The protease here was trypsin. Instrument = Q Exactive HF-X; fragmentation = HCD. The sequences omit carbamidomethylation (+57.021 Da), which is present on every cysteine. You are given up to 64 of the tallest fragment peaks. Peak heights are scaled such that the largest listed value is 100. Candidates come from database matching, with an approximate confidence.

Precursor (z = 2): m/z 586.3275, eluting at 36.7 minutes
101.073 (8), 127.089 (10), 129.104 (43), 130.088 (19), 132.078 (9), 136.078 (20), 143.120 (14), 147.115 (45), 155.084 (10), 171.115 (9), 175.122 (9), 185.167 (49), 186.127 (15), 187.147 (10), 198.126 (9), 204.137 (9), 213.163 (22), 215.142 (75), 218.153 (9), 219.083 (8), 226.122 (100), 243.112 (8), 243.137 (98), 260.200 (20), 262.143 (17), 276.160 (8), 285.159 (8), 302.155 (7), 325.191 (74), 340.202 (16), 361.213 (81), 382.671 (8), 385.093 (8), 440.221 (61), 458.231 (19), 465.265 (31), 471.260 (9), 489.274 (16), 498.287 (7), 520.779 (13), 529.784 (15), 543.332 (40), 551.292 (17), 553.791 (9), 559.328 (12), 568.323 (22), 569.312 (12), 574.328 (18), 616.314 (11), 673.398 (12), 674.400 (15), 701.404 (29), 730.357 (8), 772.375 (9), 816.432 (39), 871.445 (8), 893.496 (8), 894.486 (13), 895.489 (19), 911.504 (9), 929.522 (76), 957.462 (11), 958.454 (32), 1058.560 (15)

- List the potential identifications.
  * IELDGTPNKGK (99%)

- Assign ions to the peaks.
  y1-H2O	129.10
y1-NH3	130.09
y1	147.12
y2-H2O	186.13
y2	204.14
a2	215.14
b2	243.14
internal-PNK	340.20
y9 2+	465.27
y10-H2O 2+	520.78
y10 2+	529.78
y5	543.33
y7	701.40
y8	816.43
y9-H2O	911.50
y9	929.52
y10	1058.56

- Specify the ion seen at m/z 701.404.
  That peak, m/z 701.404, is y7: the last 7 residues (GTPNKGK), charge 1+.

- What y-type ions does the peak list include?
  y1, y2, y5, y7, y8, y9 and y10.